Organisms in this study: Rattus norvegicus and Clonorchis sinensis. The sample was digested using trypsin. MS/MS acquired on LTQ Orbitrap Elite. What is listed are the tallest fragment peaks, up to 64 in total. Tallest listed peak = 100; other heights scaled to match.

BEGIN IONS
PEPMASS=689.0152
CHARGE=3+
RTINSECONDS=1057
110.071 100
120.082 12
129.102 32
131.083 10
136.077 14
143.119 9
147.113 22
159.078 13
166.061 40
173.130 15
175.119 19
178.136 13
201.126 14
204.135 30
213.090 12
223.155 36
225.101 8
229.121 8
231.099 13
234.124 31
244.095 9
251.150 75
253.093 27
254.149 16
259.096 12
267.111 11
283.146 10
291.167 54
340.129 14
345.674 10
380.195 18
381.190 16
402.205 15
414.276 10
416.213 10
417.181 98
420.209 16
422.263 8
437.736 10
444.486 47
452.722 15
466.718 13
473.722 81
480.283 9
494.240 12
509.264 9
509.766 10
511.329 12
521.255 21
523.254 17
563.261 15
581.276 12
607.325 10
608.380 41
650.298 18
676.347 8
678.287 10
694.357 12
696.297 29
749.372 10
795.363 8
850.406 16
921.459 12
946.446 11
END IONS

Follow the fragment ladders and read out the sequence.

Precursor m/z 689.0152 at 3+ works out to 2064.024 Da neutral mass.

y series, read from the C-terminus, beginning at water plus a proton (19.018):
y1 147.113: +128.095 = K
y2 204.135: +57.022 = G
y3 291.167: +87.032 = S
y4 420.209: +129.042 = E
y5 521.255: +101.046 = T
y6 650.298: +129.043 = E
y7 749.372: +99.074 = V
y8 850.406: +101.034 = T
y9 921.459: +71.053 = A
Interval from the last y ion to the full peptide (MH+): 1143.57 = an unread stretch

Starting from a proton (1.007), the b series reads from the N-terminus:
b2 251.150: +250.143 = a gap, perhaps H + L/I
b3 380.195: +129.045 = E
b4 494.240: +114.045 = N
b5 607.325: +113.085 = L/I
b6 694.357: +87.032 = S
b8 946.446: +252.089 = a gap, perhaps D + H

Across the two ladders, b 946.446 to the complement of y 921.459: 198.13 = a mass that would fit V + V

These steps get as far as <250.143>ENLS<252.089><198.13>ATVETESGK, leaving the gaps open. Leu and Ile weigh the same, so both are written L.

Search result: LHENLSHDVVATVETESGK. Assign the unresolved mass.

250.143 = LH (calculated 250.143)
252.089 = HD (calculated 252.086)
198.13 = VV (calculated 198.137)
Whole peptide: calculated 2064.012 Da, measured 2064.024.

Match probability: 0.99
Identified fragments:
- imm(H), 110.071
- b8++, 473.722
- b2+, 251.150
- y3+, 291.167
- a2+, 223.155
- y1-H2O+, 129.102
- y2+, 204.135
- internal HD, 253.093
- y1+, 147.113
- y5+, 521.255
- y6+, 650.298
- b3+, 380.195
- b9++, 523.254
- y4+, 420.209
- y8+, 850.406
- y4-H2O+, 402.205
- y9-NH3++, 452.722
- internal ET, 231.099
- y9+, 921.459
- b4+, 494.240
- b6+, 694.357
- b8+, 946.446
- internal HE, 267.111
- y7+, 749.372
- b7++, 416.213
- b5+, 607.325
- internal EN, 244.095
- internal VE, 229.121
- b6-H2O+, 676.347